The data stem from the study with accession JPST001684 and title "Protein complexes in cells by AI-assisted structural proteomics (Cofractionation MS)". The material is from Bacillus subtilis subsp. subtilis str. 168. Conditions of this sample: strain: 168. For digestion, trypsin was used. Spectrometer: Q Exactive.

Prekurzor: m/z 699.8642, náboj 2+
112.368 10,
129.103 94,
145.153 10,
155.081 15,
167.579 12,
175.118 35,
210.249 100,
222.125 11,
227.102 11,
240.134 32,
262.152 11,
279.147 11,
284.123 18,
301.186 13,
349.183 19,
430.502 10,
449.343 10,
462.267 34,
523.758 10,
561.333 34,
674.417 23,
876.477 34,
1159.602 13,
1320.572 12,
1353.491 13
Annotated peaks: {"175.118": "y1 +R", "262.152": "y2 +S", "349.183": "y3 +S", "462.267": "y4 +L", "561.333": "y5 +V", "674.417": "y6 +I", "876.477": "y8 +SD", "1159.602": "y11 +GPE", "240.134": "b2 +(pyro)-QK", "222.125": "b2-H2O", "279.147": "b3-H2O", "155.081": "int. GP", "227.102": "int. PE", "284.123": "int. GPE"}
Candidate sequences: {"(pyro)-QKGPESDIVLSSR": "confident"}
Modifications: cyclisation to pyroglutamate on the N-terminus; Backbone bonds with an ion: 8 of 12; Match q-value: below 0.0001; Protein: Protein-arginine kinase (mcsB, P37570); Measured neutral mass: 1397.714 Da; Residues whose order the peaks leave open: Q1-K2, G3-E5, S6-D7